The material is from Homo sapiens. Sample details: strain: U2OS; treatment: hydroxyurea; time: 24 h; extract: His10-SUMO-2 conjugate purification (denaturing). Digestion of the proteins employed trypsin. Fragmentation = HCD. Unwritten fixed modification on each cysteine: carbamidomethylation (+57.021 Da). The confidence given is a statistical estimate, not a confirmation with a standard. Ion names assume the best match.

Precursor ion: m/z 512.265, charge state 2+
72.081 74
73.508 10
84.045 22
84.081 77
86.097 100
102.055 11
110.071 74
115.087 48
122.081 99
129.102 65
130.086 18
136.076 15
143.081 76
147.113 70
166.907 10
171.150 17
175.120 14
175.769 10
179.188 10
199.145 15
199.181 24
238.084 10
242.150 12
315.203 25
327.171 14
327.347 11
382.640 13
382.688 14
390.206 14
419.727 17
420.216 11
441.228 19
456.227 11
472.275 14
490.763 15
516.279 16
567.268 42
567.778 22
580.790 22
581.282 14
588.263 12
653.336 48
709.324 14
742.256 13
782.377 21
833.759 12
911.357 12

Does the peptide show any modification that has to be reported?
Yes. To be listed: carbamylation on the N-terminus.

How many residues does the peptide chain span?
Length: 9 residues.

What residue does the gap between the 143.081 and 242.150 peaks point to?
Difference 99.069, in line with valine (V) (residue mass 99.068).

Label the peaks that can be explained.
- y1, 147.11
- y3, 315.20
- y5, 516.28
- y6, 653.34
- y6^2, 327.17
- y7, 782.38
- y8^2, 441.23
- b1, 143.08
- b2, 242.15
- b6, 709.32
- y1-18, 129.10
- y1-17, 130.09
- y7-18^2, 382.69
- a1, 115.09
- imm. V, 72.08
- imm. E-18, 84.05
- imm. K-17, 84.08
- imm. E, 102.06
- imm. H, 110.07

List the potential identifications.
(carb)-VVEHSNPAK
Probability correct: 99%

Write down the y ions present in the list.
y1, y3, y5, y6, y7 and y8.

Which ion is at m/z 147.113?
At m/z 147.113 the ion is y1, which denotes the last residue (K), charge 1+.

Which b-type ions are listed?
b1, b2 and b6.